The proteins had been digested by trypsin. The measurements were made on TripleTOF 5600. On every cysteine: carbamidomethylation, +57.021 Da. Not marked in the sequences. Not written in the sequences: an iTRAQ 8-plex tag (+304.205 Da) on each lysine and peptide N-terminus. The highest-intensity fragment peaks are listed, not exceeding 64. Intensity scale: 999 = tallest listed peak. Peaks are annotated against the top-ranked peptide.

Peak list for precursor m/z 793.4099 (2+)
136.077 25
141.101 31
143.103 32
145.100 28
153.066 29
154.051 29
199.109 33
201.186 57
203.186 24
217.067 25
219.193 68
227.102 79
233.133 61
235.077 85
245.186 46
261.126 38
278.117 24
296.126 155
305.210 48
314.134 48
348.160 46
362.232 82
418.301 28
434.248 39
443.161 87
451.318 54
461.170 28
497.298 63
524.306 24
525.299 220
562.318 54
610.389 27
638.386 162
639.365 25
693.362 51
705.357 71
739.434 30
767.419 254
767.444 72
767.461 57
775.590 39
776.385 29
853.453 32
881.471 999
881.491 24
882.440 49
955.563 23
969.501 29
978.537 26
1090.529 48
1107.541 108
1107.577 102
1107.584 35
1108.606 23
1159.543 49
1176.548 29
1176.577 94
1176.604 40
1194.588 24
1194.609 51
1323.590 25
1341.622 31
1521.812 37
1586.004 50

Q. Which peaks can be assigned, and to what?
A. 245.186 y2; 705.357 y6; 362.232 b1; 525.299 b2; 638.386 b3; 767.419 b4; 881.471 b5; 978.537 b6; 1107.577 b7; 1194.588 b8; 1341.622 b9; 1090.529 b7-NH3; 1176.577 b8-H2O; 497.298 a2; 610.389 a3; 739.434 a4; 199.109 internal PE-CO; 217.067 internal SM(ox)-H2O; 227.102 internal PE; 233.133 internal M(ox)L-CO; 235.077 internal SM(ox); 261.126 internal M(ox)L; 296.126 internal PES-H2O; 314.134 internal PES; 348.160 internal SM(ox)L; 461.170 internal PESM(ox); 136.077 imm Y

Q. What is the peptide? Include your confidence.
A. GYIENPESM(ox)LL
Match confidence: very strong

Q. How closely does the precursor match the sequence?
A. The calculated value is m/z 793.4079, and the resulting error is +2.5 ppm.

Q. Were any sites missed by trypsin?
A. No.